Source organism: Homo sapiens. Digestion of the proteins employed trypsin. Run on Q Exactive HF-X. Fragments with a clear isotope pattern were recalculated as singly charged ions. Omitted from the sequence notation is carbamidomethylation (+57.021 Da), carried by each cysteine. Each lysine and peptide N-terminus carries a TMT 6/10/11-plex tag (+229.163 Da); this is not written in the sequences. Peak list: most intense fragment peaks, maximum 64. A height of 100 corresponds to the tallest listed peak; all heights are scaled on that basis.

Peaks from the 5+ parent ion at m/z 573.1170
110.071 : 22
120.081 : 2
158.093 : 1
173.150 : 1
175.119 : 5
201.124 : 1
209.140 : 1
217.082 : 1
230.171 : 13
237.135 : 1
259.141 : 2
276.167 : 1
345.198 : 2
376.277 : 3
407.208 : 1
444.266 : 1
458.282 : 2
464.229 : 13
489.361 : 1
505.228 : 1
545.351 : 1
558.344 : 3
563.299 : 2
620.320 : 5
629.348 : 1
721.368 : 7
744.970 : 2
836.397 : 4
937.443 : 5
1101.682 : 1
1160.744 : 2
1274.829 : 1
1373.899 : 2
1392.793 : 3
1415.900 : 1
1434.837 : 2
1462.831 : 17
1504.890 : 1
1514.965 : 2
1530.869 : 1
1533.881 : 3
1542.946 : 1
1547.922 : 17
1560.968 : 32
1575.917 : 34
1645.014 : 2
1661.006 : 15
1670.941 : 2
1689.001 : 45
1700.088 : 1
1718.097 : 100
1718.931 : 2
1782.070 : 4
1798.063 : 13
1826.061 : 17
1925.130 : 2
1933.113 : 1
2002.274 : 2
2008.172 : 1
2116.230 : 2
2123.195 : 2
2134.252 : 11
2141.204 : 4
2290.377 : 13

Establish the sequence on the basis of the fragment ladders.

Precursor (5+) at m/z 573.1170: neutral mass 2860.549 Da.

y series, C-terminal end first, starting from the mass of water plus a proton (19.018):
y1 175.119: +156.101 = R
y2 276.167: +101.048 = T
y3 407.208: +131.041 = M
y4 464.229: +57.021 = G
y5 563.299: +99.070 = V
y6 620.320: +57.021 = G
y7 721.368: +101.048 = T
y8 836.397: +115.029 = D
y9 937.443: +101.046 = T
Last y ion to whole peptide (MH+): 1924.11 = a stretch that the mass alone does not identify

b ions in order from the N-terminus, measured from a proton (1.007):
b2 505.228: +504.221 = a gap consistent with C(+57.02) + D, after taking off the terminal +229.16
b? 1462.831: +957.603 = a stretch that the mass alone does not identify
b? 1575.917: +113.086 = L/I
b? 1689.001: +113.084 = L/I
b? 1826.061: +137.060 = H
b? 1925.130: +99.069 = V
b? 2141.204: +216.074 = a gap consistent with D + T, or E + S

Reading, N- to C-terminus: <504.221><957.603>LLHVTDTGVGMTR (unresolved stretches are given as masses). Read L as L or I.

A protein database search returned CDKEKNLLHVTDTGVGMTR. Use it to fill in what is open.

504.221: [+229.1629]-C[+57.0215]D, 504.221 by calculation
957.603: K[+229.1629]EK[+229.1629]N, 957.601 by calculation
The peptide's calculated mass is 2860.551 Da.

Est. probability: 0.99
Labelled peaks: y1 at 175.119, y2 at 276.167, y3 at 407.208, y4 at 464.229, y5 at 563.299, y6 at 620.320, y7 at 721.368, y8 at 836.397, y9 at 937.443, b2 at 505.228, b6 at 1462.831, b7 at 1575.917, b8 at 1689.001, b9 at 1826.061, b10 at 1925.130, b12 at 2141.204, y1-NH3 at 158.093, y2-NH3 at 259.141, b11-H2O at 2008.172, b12-H2O at 2123.195, a6 at 1434.837, a7 at 1547.922, a8 at 1661.006, a9 at 1798.063, int(VT) at 201.124, int(HV-CO) at 209.140, int(TD) at 217.082, int(HV) at 237.135, imm H at 110.071, cleaved tag at 230.171